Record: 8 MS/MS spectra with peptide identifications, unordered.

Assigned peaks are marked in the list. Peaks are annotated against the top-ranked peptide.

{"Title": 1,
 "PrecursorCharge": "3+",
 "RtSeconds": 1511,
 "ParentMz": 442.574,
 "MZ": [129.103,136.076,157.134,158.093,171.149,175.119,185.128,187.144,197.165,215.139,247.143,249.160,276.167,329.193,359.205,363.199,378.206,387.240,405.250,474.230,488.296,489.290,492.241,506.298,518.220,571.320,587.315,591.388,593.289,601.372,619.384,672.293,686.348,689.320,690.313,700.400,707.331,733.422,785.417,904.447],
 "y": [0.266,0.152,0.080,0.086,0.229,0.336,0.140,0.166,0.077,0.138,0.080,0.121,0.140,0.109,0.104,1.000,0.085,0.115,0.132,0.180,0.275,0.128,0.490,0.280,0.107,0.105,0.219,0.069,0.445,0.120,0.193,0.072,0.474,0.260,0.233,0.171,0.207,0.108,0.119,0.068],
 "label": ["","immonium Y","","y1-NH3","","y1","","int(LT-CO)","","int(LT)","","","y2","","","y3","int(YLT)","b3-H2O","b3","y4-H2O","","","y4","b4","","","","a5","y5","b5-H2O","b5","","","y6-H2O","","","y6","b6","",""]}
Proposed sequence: KYLTLNTESTR
Probability correct: 99%

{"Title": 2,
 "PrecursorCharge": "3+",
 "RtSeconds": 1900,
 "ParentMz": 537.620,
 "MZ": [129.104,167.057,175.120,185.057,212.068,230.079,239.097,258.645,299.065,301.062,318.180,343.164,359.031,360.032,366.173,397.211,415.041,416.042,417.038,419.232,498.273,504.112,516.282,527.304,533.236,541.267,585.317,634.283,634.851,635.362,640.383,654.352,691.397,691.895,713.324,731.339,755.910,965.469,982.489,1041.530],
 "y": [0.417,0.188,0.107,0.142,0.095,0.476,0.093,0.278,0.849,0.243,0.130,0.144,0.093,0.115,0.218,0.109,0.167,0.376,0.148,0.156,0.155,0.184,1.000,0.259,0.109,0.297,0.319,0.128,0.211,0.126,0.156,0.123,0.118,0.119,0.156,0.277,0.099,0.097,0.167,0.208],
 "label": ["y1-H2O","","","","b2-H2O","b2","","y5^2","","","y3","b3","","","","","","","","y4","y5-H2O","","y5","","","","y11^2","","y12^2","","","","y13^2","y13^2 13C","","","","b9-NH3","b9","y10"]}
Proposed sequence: DNLVKGPEELPTGNK
Probability correct: 99%

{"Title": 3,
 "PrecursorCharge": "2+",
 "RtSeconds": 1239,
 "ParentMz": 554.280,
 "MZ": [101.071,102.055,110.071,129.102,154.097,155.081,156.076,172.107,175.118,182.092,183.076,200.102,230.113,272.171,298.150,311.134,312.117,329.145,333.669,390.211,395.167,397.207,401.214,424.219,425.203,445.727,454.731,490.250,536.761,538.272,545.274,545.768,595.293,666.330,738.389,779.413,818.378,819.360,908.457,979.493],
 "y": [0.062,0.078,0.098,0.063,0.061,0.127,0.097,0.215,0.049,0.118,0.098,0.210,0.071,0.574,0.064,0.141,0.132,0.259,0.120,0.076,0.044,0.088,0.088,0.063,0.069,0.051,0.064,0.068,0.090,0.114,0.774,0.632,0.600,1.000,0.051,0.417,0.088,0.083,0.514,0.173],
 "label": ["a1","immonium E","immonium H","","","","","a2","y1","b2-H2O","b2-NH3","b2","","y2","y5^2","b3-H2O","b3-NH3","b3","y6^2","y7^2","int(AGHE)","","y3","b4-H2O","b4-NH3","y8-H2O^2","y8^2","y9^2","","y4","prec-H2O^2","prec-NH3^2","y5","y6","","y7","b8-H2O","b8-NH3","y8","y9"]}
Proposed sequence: QAEIAGHEPR
Probability correct: 99%

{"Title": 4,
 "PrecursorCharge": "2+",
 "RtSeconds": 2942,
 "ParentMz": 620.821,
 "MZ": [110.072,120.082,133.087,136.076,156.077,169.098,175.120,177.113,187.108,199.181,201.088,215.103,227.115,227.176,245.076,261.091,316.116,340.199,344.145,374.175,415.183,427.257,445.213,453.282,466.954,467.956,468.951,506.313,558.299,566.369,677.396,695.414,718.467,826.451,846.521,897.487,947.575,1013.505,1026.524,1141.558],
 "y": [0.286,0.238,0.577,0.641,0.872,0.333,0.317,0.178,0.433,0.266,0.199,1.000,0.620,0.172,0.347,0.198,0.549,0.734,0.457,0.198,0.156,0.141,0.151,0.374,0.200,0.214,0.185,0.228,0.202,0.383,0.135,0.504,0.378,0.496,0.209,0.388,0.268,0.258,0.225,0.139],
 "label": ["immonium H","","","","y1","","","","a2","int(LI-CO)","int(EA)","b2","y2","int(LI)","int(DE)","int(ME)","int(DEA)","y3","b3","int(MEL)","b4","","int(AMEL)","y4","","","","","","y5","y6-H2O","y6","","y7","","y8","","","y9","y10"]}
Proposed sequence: VDEAMELIIAH
Probability correct: 99%

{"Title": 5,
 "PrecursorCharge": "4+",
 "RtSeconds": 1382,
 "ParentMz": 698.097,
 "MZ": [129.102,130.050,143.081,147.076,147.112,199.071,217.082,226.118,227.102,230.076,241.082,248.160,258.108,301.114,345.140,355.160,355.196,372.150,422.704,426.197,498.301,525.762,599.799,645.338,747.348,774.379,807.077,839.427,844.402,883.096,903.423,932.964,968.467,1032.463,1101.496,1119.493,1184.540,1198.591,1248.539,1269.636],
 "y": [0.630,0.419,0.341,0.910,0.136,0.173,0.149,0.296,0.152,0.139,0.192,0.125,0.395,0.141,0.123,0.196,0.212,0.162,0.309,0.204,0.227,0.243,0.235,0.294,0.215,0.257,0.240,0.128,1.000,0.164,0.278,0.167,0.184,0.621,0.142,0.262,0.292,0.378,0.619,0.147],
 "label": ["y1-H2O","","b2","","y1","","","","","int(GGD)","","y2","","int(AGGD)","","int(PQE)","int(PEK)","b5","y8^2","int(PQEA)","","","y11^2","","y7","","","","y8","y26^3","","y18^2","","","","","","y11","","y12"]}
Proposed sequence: AAGGDPQEAKPQEAAVAPEKPPASDETK
Probability correct: 90%

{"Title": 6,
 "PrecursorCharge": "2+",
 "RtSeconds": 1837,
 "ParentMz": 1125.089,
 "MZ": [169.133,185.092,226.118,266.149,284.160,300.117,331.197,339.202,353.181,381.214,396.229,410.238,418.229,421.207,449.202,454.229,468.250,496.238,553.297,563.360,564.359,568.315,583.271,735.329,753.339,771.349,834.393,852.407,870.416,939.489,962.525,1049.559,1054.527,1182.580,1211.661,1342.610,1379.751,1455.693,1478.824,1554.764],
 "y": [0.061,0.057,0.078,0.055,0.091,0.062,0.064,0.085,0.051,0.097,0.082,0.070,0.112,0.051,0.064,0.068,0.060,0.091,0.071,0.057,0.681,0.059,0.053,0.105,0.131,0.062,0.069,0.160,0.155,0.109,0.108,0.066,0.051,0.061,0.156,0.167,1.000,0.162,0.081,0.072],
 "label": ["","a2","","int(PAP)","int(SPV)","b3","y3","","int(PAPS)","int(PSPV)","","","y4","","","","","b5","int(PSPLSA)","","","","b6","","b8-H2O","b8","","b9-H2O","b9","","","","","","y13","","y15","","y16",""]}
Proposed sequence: DPSPVSSTVPAPSPLSAAAVSPSK
Probability correct: 90%

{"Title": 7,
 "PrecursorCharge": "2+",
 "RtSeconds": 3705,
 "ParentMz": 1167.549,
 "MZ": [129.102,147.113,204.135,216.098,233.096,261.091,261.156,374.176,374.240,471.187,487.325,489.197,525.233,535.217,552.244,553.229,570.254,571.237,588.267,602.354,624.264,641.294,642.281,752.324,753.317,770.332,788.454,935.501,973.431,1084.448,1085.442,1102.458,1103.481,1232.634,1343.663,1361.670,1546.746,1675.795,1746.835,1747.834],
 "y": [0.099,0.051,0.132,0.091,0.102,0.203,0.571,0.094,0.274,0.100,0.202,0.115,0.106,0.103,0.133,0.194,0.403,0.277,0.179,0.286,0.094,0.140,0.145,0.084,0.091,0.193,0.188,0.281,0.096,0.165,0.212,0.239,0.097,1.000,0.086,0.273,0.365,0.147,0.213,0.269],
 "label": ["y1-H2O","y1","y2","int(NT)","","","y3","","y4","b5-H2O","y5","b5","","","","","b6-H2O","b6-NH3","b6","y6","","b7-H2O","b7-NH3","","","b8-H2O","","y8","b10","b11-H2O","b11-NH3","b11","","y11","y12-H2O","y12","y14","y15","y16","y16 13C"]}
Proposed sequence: GSENTVAEGQEPAEFWDLLGGK
Probability correct: 99%

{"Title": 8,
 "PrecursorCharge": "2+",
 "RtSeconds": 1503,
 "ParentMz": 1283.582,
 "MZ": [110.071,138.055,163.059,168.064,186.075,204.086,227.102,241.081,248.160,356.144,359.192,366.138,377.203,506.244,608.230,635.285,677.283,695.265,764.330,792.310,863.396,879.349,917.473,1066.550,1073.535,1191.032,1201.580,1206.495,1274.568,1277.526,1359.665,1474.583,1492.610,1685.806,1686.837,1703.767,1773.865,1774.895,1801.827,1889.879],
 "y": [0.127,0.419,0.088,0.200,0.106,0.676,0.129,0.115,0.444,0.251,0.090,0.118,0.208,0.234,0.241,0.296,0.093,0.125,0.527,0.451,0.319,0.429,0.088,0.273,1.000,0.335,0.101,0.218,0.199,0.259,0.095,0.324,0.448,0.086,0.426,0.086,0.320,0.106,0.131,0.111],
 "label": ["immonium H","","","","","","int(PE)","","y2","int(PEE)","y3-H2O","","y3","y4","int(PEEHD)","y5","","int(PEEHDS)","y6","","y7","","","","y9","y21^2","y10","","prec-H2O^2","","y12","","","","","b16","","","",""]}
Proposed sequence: [+43.0058]-AAPEEHDSPTEASQPIVEEEETK
Probability correct: 99%

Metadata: The specimen is from Homo sapiens. Ion dissociation was performed by HCD.